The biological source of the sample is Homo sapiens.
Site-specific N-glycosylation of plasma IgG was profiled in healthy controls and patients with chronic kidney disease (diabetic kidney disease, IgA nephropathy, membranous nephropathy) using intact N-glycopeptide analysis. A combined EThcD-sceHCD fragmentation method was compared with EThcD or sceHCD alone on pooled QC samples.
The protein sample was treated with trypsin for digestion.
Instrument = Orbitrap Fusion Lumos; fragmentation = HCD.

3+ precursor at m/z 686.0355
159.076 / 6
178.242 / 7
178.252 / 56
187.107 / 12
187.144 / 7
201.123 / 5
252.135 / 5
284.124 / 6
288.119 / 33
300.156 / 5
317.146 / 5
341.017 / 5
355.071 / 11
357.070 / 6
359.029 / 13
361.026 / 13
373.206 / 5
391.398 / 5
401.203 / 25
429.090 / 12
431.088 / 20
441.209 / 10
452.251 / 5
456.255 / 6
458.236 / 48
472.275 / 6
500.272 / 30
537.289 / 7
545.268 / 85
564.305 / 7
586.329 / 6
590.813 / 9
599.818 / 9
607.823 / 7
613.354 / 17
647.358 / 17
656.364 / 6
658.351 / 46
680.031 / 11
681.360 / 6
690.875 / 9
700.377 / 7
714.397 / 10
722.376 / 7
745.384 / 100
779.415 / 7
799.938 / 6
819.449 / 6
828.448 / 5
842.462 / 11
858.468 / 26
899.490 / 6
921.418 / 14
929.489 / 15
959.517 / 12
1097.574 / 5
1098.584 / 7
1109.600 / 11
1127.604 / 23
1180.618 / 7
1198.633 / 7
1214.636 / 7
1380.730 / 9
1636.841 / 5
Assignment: TGEIVLTQSPATLSLSPGER
How sure: almost certain
Formula: C88H150N24O32
Precursor error: -0.1 ppm
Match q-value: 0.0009
Neutral mass: 2055.085 Da
Order not fixed by the main ion series: T1-G2, P10-A11, P17-R20
Assigned peaks: 745.384 y7+ | 545.268 y5+ | 458.236 y4+ | 658.351 y6+ | 288.119 b3+ | 500.272 b5+ | 858.468 y8+ | 401.203 b4+ | 1127.604 y11+ | 613.354 b6+ | 929.489 b9+ | 959.517 y9+ | 1109.600 y11-H2O+ | 842.462 b8+ | 680.031 parent-H2O+++ | 714.397 b7+ | 441.209 y4-NH3+ | 1380.730 b14-H2O+ | 607.823 y12++ | 1180.618 b12-H2O+ | 722.376 y14++ | 564.305 y11++ | 1198.633 b12+ | 1214.636 y12+ | 159.076 b2+ | 284.124 internal PGE | 819.449 y16-H2O++ | 472.275 a5+ | 300.156 internal GEI | 201.123 internal LS | 1097.574 b11+ | 373.206 a4+ | 828.448 y16++ | 317.146 internal TQS